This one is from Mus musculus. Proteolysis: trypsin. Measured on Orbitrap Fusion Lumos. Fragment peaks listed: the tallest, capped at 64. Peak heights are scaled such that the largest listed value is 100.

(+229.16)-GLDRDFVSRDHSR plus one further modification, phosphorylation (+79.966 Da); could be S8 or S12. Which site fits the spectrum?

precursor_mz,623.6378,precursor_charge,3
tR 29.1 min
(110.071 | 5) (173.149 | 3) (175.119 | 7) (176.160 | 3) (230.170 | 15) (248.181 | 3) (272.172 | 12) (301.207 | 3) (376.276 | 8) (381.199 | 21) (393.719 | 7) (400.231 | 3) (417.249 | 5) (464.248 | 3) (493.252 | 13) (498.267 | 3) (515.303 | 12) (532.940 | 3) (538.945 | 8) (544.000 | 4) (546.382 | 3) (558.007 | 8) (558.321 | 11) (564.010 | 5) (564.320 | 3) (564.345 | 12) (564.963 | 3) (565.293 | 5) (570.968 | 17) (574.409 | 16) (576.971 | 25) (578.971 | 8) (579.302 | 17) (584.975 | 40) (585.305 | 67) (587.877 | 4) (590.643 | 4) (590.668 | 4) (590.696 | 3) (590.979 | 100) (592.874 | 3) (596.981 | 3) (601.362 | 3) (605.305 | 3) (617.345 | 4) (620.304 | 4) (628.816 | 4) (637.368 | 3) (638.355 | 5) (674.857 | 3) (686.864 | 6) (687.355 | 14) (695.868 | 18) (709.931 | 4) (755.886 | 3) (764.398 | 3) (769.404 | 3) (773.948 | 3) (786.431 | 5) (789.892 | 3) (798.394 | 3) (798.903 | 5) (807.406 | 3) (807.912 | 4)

The modification lies on S12, hence (+229.16)-GLDRDFVSRDHS(+79.97)R. Placement on S12 fits b(9)++ at 638.355, b(10)++ at 695.868 and b(11)++ at 764.398; placement on S8 does not.

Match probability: 99%
Assigned peaks:
precursor-H3PO4+++ 590.979
y(3)-H3PO4 381.199
b(10)++ 695.868
tag ion 230.170
b(10)-NH3++ 687.355
y(8)-H3PO4++ 493.252
b(3) 515.303
b(5)++ 393.719
y(1) 175.119
b(10)-H2O++ 686.864
imm. H 110.071
b(9)++ 638.355
b(5) 786.431
b(12)-H3PO4++ 798.903
y(10)-H3PO4++ 628.816
b(5)-NH3 769.404
b(11)-NH3++ 755.886
b(11)++ 764.398